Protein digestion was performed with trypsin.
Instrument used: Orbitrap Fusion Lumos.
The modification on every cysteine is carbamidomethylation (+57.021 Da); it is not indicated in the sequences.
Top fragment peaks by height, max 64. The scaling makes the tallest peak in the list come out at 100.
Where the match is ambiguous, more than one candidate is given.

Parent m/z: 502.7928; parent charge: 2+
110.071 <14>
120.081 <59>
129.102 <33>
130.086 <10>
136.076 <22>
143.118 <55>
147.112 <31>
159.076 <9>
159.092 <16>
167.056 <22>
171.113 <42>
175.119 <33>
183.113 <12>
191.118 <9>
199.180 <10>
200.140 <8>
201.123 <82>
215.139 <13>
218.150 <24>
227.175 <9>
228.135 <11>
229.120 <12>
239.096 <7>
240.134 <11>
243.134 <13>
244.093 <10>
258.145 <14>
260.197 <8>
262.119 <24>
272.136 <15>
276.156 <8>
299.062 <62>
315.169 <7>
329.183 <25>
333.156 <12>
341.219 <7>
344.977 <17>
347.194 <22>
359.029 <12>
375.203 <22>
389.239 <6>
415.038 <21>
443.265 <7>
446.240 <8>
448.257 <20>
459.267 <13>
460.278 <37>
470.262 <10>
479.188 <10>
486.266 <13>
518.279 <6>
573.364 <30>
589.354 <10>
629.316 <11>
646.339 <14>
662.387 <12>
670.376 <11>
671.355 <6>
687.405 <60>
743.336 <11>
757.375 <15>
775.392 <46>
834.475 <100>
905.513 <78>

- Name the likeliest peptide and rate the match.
  * VAFNLLEAK	0.99

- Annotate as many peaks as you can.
  834.48 y7, 201.12 y2-17, 905.51 y8, 687.41 y6, 120.08 imm. F, 143.12 a2, 171.11 b2, 460.28 y4, 129.10 y1-18, 147.11 y1, 573.36 y5, 329.18 y3-18, 218.15 y2, 262.12 int. FN, 375.20 int. FNL, 347.19 y3, 215.14 int. LE-28, 243.13 int. LE, 333.16 int. AFN, 670.38 y6-17, 228.14 int. NL, 199.18 int. LL-28, 130.09 y1-17, 470.26 int. NLLE, 227.18 int. LL, 200.14 y2-18, 446.24 int. AFNL, 341.22 int. NLL